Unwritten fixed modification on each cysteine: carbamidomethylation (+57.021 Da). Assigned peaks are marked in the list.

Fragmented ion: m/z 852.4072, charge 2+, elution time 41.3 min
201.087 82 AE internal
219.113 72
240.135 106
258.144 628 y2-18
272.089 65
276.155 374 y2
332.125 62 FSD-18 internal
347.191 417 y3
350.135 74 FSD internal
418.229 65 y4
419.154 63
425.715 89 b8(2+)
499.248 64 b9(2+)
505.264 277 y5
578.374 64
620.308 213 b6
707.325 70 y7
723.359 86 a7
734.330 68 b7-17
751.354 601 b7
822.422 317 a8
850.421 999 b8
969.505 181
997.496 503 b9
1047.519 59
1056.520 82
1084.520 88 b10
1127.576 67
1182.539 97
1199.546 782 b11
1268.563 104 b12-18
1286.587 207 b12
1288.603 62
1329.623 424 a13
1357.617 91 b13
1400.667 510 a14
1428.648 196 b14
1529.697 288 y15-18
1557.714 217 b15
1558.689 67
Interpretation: RFGASTMVFSDSAAEK (99%)
Modified residues: none; Molecular formula: C73H114N20O25S; Calculated mass: 1702.7985 Da; Backbone bonds with an ion: 10 of 15; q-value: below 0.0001; Protein: Rib72 protein-like protein (LMXM_36_6380, E9AU74); Protein positions: 398-413; Taxon: Leishmania mexicana; Observed mass: 1702.800 Da; Order not shown by the fragments: R1-T6

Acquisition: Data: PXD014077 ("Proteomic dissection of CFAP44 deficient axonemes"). Source organism: Leishmania mexicana MHOM/GT/2001/U1103. Sample conditions: strain: MHOM/GT/2001/U1103 Cas9 T7; material: flagellar skeletons (axonemes) of promastigotes; genotype: parental (Cas9 T7); extract: detergent- and salt-insoluble flagellar skeleton fraction. Enzymatic digestion was performed using trypsin. MS/MS on Q Exactive, fragmentation by HCD.